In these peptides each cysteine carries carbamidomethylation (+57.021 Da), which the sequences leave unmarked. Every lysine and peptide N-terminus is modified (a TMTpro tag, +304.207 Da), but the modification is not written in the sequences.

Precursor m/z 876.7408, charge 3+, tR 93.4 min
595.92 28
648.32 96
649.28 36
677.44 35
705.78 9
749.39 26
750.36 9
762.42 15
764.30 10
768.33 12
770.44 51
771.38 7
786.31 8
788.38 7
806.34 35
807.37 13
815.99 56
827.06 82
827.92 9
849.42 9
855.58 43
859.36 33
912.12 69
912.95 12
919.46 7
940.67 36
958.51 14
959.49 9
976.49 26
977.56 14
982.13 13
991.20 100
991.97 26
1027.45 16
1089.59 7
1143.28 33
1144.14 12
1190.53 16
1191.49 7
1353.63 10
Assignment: NYMDAQYYGEIGIGTPPQCF
Estimated confidence: 0.99
Formula: C112[13C]7H171N25[15N]2O36S2; Theoretical neutral mass: 2627.1997 Da; Backbone bonds with an ion: 10 of 19; Organism: Homo sapiens; Observed mass: 2627.201 Da
Annotation:
595.92,b_7++
648.32,y_5
649.28,y_5 isotope
677.44,b_8++
705.78,b_9++
749.39,y_6
750.36,y_6 isotope
770.44,b_10++
788.38,y_7-H2O
806.34,y_7
807.37,y_7 isotope
827.06,b_11++
855.58,b_12++
912.12,b_13++
919.46,y_8
940.67,b_14++
958.51,y_9-H2O or y_17++
976.49,y_9
977.56,y_9 isotope
982.13,b_15-H2O++
991.20,b_15++
1027.45,b_6
1089.59,y_10
1143.28,b_18-H2O++
1190.53,b_7
1191.49,b_7 isotope
1353.63,b_8

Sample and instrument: This sample is of Homo sapiens origin. Sample conditions: material: retina (macular punch inferior to fovea); mixed in multiplex: post-mortem interval 12 h and 18 h, 7 donors; fraction: high pH fraction 23% acetonitrile. The digesting enzyme was trypsin. The peptide ions were fragmented by CID; the mass spectrometer was Orbitrap Eclipse. Fragments were measured at unit resolution, so match them within 0.5 m/z.